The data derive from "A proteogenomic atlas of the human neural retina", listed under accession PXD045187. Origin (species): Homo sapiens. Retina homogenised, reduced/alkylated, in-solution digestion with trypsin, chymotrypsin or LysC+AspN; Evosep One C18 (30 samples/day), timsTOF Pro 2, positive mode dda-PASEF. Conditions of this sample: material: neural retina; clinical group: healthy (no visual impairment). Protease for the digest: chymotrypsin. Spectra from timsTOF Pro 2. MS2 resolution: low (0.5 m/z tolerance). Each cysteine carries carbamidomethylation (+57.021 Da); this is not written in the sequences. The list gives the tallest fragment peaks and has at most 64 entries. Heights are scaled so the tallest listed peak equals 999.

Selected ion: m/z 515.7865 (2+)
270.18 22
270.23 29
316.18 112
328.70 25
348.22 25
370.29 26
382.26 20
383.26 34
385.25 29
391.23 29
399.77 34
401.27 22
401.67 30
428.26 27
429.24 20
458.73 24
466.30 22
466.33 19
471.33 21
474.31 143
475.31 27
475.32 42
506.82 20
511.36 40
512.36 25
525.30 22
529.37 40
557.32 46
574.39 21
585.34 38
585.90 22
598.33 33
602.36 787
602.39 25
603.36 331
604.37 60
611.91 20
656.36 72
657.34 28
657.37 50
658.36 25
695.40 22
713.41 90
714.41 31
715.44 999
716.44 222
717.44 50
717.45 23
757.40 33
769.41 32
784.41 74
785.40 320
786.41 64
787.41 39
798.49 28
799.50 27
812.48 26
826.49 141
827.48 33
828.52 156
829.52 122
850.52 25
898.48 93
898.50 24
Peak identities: b3 at 316.18, a4 at 401.27, y3 at 474.31, y3 isotope at 475.31, b5 at 557.32, y4-NH3 at 585.34, y4 at 602.36, b6-H2O at 695.40, b6 at 713.41, b6 isotope at 714.41, y5 at 715.44, y5 isotope at 716.44, b7 at 826.49, b7 isotope at 827.48, y6 at 828.52
What it could be:
1. SDIIQRLW | 99%
PTMs: none; Formula: C47H75N13O13; Precursor error: -2.2 ppm; Intensity explained: 56%; Bonds covered: 6 of 7; Measured neutral mass: 1029.558 Da